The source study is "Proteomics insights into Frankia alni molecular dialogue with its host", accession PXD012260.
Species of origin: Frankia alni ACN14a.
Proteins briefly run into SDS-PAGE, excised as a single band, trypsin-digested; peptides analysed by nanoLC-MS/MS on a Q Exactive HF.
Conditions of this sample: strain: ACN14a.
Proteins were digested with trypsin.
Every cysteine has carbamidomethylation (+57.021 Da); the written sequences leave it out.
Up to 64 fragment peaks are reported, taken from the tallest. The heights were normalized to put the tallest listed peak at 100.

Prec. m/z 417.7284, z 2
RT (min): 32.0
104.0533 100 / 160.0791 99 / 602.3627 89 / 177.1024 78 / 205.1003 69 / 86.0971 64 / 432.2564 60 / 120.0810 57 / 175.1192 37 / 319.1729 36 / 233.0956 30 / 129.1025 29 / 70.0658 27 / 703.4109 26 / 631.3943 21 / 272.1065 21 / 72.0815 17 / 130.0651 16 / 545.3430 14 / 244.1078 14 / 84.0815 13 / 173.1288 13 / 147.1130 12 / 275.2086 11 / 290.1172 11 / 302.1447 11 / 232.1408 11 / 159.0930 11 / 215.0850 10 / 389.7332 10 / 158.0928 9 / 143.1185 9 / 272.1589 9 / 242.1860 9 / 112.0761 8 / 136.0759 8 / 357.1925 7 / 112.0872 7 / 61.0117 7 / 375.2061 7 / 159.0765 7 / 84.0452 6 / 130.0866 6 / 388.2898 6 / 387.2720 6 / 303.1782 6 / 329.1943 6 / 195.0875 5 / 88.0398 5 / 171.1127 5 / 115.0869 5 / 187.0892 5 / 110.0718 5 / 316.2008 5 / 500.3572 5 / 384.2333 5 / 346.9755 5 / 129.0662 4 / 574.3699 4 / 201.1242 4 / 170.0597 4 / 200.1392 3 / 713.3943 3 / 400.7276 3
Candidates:
#1 MTGLLSGR, probability 99%
Theoretical neutral mass: 833.4429 Da
Error: -0.8 ppm
Share of listed intensity explained: 54%
Cleavages seen: 7 of 7
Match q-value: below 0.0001
Measured neutral mass: 833.442 Da
Order not fixed by the main ion series: none
What each peak is: {"175.1192": "y1 +R", "232.1408": "y2 +G", "319.1729": "y3 +S", "432.2564": "y4 +L", "545.3430": "y5 +L", "602.3627": "y6 +G", "703.4109": "y7 +T", "233.0956": "b2 +MT", "290.1172": "b3 +G", "158.0928": "y1-NH3", "302.1447": "y3-NH3", "215.0850": "b2-H2O", "272.1065": "b3-H2O", "205.1003": "a2", "143.1185": "int GL-CO", "159.0765": "int TG", "171.1127": "int GL", "173.1288": "int LS-CO", "201.1242": "int LS", "272.1589": "int TGL", "86.0971": "Imm-L/I", "104.0533": "Imm-M", "112.0872": "Imm-R-NH3"}